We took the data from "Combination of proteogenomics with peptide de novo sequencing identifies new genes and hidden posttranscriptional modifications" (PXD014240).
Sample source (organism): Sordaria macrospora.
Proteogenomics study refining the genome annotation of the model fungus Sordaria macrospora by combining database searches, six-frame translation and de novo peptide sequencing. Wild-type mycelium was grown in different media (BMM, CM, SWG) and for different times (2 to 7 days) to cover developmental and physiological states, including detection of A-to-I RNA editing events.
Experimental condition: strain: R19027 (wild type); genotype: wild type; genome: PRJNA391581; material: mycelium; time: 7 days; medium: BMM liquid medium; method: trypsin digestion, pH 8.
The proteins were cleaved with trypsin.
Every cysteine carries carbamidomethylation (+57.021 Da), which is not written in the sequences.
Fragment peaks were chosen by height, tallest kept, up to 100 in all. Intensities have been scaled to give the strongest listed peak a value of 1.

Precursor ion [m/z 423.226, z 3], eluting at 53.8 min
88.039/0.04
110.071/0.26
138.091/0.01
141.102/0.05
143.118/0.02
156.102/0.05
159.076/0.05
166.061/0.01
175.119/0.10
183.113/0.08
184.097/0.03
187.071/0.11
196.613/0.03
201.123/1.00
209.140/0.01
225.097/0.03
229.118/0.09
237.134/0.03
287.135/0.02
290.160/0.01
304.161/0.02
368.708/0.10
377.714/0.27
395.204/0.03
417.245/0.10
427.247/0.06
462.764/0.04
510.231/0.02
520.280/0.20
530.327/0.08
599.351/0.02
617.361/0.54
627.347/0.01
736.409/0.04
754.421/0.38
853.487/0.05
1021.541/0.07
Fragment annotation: a1 at 88.039; imm(H) at 110.071; internal-DA-CO at 159.076; y1 at 175.119; internal-DA at 187.071; a2 at 201.123; internal-VH-CO at 209.140; internal-HS at 225.097; b2 at 229.118; internal-VH at 237.134; y2-NH3 at 287.135; y2 at 304.161; y6-H2O++ at 368.708; y6++ at 377.714; internal-AVHS at 395.204; y3 at 417.245; y7++ at 427.247; y8++ at 462.764; y9++ at 520.280; y4 at 530.327; y5-H2O at 599.351; y5 at 617.361; y6-H2O at 736.409; y6 at 754.421; y7 at 853.487; y9-H2O at 1021.541
ID: DLDAVHSLLER
Match probability: 0.99
Calculated monoisotopic mass: 1266.6568 Da
Share of listed intensity explained: 92%
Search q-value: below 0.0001
Protein: Glycylpeptide N-tetradecanoyltransferase (SMACR_07452, A0A8S8ZCQ8)
Protein positions: 390-400
Organism: Sordaria macrospora
Neutral mass: 1266.656 Da